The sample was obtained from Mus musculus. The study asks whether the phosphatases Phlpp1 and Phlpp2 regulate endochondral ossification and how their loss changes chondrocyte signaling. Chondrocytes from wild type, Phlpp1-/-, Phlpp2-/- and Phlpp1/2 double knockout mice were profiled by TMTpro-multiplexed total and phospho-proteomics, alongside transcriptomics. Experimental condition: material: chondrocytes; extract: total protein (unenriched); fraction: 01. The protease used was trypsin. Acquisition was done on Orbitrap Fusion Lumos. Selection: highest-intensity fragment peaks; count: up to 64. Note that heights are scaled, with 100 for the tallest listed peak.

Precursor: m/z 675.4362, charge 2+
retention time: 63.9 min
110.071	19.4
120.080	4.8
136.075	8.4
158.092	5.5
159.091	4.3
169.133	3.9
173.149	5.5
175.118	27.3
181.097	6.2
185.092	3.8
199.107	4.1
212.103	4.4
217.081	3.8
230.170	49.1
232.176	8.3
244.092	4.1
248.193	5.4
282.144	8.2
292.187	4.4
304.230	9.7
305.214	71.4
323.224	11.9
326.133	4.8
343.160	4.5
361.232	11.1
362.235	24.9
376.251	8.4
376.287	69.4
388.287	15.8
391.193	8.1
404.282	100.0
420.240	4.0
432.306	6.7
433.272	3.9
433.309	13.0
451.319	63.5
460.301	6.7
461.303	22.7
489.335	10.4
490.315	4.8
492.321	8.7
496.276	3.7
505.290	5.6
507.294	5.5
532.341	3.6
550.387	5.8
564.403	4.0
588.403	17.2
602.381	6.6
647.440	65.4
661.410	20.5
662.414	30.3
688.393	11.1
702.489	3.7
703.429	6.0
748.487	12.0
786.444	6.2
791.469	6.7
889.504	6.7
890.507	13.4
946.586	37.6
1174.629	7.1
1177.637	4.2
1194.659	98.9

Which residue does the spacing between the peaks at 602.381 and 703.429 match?
The separation is 101.048, consistent with threonine (T) at residue mass 101.048.

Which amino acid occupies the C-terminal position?
It is lysine (K).

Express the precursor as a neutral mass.
1348.858 Da, from (m/z − 1.00728) × 2.

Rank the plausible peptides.
(+304.21)-VPTTPVK(+304.21)
ID confidence: probable, 95%

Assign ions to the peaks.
{"451.319": "y1 +K(+304.21)", "550.387": "y2 +V", "647.440": "y3 +P", "748.487": "y4 +T", "946.586": "y6 +PT", "404.282": "b1 +(+304.21)-V", "602.381": "b3 +PT", "703.429": "b4 +T", "433.309": "y1-H2O", "376.287": "a1", "496.276": "int(PTTPV)", "305.214": "cleaved tag"}